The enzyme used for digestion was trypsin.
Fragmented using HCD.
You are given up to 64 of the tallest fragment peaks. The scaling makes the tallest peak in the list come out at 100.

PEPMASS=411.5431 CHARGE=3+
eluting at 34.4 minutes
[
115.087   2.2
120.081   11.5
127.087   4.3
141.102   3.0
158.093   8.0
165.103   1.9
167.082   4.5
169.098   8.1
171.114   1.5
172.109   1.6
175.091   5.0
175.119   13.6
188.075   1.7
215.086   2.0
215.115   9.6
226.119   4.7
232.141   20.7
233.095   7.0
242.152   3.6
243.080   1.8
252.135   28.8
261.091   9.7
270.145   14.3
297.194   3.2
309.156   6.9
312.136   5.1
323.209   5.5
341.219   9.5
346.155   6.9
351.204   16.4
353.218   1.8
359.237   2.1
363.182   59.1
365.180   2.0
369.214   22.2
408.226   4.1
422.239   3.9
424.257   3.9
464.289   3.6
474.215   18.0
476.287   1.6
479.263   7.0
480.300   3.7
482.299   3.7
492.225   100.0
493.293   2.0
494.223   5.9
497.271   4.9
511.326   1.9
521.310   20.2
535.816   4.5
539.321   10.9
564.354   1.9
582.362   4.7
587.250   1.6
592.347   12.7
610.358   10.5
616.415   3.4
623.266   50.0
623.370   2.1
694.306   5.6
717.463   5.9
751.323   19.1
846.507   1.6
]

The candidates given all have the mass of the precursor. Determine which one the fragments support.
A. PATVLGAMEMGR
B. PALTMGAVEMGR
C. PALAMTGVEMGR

Answer: A
Ion matches (b and y): 14 for A, 5 for B and 6 for C.

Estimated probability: 0.99
Fragment matches: 175.119 is y1; 232.141 is y2; 363.182 is y3; 492.225 is y4; 623.266 is y5; 312.136 is y5^2; 694.306 is y6; 751.323 is y7; 169.098 is b2; 270.145 is b3; 369.214 is b4; 482.299 is b5; 539.321 is b6; 610.358 is b7; 158.093 is y1-17; 215.115 is y2-17; 346.155 is y3-17; 474.215 is y4-18; 252.135 is b3-18; 351.204 is b4-18; 464.289 is b5-18; 521.310 is b6-18; 592.347 is b7-18; 141.102 is a2; 242.152 is a3; 341.219 is a4; 511.326 is a6; 582.362 is a7; 171.114 is LG internal; 233.095 is ME-28 internal; 243.080 is ME-18 internal; 261.091 is ME internal